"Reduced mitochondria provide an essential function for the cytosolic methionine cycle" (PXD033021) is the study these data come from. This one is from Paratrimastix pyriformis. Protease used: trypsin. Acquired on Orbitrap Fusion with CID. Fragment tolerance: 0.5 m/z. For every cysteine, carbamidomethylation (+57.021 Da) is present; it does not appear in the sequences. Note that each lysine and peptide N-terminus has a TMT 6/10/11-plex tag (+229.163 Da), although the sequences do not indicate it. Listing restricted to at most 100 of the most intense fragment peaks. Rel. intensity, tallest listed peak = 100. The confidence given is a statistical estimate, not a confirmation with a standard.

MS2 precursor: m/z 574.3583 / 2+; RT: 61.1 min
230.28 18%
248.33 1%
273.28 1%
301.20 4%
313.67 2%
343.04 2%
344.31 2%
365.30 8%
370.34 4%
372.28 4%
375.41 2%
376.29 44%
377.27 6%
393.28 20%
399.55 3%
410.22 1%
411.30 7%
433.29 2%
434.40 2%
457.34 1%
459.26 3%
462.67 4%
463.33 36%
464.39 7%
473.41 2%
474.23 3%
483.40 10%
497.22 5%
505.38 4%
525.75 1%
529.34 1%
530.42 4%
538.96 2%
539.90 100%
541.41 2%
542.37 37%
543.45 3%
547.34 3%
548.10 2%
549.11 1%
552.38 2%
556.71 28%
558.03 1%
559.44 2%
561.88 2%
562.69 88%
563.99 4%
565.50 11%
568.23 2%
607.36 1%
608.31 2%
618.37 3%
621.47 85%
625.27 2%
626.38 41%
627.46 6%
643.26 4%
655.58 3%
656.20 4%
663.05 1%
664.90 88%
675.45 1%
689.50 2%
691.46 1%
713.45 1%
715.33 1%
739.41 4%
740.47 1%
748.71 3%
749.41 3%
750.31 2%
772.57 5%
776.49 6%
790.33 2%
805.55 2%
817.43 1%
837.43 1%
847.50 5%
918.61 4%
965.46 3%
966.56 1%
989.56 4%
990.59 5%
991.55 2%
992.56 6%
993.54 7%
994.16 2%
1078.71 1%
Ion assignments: [(376.29, "y(1)"), (505.38, "y(2)"), (618.37, "y(3)"), (689.50, "y(4)"), (776.49, "y(5)"), (847.50, "y(6)"), (301.20, "b(1)"), (372.28, "b(2)"), (459.26, "b(3)"), (530.42, "b(4)"), (772.57, "b(6)"), (565.50, "p-H2O²⁺"), (377.27, "y(1)+i")]
Likeliest peptide: AASALEK
Chance of being right: 0.90
Close rivals: none close
Precursor mass error: +0.5 ppm | Bonds covered: 6 of 6 | Observed mass: 1146.702 Da | Residues the ladder does not order: none